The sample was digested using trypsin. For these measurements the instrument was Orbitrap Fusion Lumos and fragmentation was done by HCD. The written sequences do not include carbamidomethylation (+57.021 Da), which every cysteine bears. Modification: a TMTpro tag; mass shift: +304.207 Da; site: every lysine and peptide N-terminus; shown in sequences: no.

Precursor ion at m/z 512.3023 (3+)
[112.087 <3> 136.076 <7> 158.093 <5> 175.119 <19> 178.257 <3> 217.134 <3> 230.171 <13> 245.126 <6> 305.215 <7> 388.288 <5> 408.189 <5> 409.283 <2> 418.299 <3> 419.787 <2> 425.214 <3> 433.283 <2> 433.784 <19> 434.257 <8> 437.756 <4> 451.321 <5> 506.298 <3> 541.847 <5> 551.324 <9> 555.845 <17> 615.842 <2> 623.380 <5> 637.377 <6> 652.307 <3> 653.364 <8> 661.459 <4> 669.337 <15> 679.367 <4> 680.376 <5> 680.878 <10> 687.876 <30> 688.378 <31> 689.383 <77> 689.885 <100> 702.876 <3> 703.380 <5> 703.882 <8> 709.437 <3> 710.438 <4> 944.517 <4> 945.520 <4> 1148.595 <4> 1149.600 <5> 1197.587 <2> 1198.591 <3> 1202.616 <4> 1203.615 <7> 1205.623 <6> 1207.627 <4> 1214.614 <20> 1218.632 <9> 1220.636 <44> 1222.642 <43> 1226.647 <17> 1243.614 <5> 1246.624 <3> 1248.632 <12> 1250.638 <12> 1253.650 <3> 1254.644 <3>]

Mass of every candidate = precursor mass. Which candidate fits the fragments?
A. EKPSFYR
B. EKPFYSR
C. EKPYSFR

Answer B: EKPFYSR. In terms of matched b and y ions, the counts are 5 for A, 8 for B and 5 for C.

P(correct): 0.99
Assignments:
112.087  Imm-R-NH3
136.076  Imm-Y
158.093  y1-NH3
175.119  y1
245.126  y2-NH3
305.215  cleaved tag
408.189  y3-NH3
425.214  y3
433.784  b2++
434.257  b1
506.298  parent-H2O+++
551.324  y6++
555.845  b4++
637.377  b5++
652.307  y5-NH3
669.337  y5